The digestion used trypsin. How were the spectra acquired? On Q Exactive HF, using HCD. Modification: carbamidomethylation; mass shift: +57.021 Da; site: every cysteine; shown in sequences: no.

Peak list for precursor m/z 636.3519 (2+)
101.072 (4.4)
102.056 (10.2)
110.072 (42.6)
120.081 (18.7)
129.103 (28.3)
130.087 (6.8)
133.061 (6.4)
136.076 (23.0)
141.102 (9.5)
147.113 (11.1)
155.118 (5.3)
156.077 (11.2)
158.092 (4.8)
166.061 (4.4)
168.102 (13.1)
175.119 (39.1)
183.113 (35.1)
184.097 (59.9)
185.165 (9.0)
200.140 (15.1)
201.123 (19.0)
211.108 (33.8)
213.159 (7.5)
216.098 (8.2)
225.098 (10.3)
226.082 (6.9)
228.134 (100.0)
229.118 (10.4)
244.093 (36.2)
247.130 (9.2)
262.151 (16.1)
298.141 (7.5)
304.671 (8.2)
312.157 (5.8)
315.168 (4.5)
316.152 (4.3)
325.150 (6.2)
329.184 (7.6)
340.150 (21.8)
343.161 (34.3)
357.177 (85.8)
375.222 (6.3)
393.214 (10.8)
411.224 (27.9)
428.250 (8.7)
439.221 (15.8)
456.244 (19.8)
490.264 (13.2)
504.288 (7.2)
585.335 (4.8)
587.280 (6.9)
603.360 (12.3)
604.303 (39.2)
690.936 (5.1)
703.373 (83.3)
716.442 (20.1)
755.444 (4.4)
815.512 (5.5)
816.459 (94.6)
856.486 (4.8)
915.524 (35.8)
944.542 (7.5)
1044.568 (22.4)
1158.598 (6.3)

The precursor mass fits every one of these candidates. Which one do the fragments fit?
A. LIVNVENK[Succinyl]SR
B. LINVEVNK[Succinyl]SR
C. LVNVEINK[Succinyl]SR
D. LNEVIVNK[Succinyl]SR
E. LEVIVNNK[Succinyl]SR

Candidate D. Matched fragment ions of the b and y series: 5 for A, 6 for B, 6 for C, 11 for D and 5 for E.

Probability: 99%
Peak annotations: 102.06 immonium E, 158.09 y_1-NH3, 175.12 y_1, 185.17 internal VI-CO, 200.14 a_2, 201.12 internal EV-CO, 211.11 b_2-NH3, 213.16 internal VI, 216.10 internal NE-CO, 226.08 internal NE-H2O, 228.13 b_2, 229.12 internal EV, 244.09 internal NE, 262.15 y_2, 298.14 internal K[Succinyl]S-H2O, 315.17 internal NK[Succinyl]-CO, 316.15 internal K[Succinyl]S, 329.18 a_3, 340.15 b_3-NH3, 343.16 internal NK[Succinyl], 357.18 b_3, 428.25 a_4, 439.22 b_4-NH3, 456.24 b_4, 490.26 y_3, 587.28 y_4-NH3, 604.30 y_4, 703.37 y_5, 816.46 y_6, 915.52 y_7, 1044.57 y_8